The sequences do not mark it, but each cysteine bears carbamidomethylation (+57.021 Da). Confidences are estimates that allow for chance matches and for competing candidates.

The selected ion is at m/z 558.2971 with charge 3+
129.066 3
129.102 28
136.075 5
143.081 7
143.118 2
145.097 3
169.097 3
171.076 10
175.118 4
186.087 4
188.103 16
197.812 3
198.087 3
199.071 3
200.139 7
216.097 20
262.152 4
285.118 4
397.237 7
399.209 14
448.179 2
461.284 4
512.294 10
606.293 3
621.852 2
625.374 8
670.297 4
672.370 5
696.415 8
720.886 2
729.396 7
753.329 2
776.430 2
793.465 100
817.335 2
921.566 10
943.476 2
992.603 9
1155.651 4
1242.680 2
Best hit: NTNTSYAKPALIHSR, probability 99%
PTMs: none
Formula: C72H117N23O23
Monoisotopic mass: 1671.8693 Da
Explained intensity: 77%
Bonds covered: 13 of 14
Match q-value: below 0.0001
Protein: Tryptophan--tRNA ligase, cytoplasmic (SMACR_06611, A0A8S8ZID7)
Measured neutral mass: 1671.869 Da
Peaks accounted for:
136.075 immonium Y
169.097 internal PA
175.118 y1
188.103 a2
198.087 b2-H2O
199.071 b2-NH3
200.139 internal AK
216.097 b2
262.152 y2
397.237 y7^2
399.209 y3
461.284 y8^2
512.294 y4
621.852 y11^2
625.374 y5
672.370 y12^2
696.415 y6
720.886 y13-NH3^2
729.396 y13^2
776.430 y7-NH3
793.465 y7
921.566 y8
992.603 y9
1155.651 y10
1242.680 y11

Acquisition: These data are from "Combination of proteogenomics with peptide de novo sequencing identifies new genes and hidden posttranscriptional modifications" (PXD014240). Species of origin: Sordaria macrospora. Experimental condition: strain: R19027 (wild type); genotype: wild type; genome: PRJNA391581; material: mycelium; time: 7 days; medium: BMM liquid medium; method: trypsin digestion, pH 8. Proteins were cut into peptides with trypsin.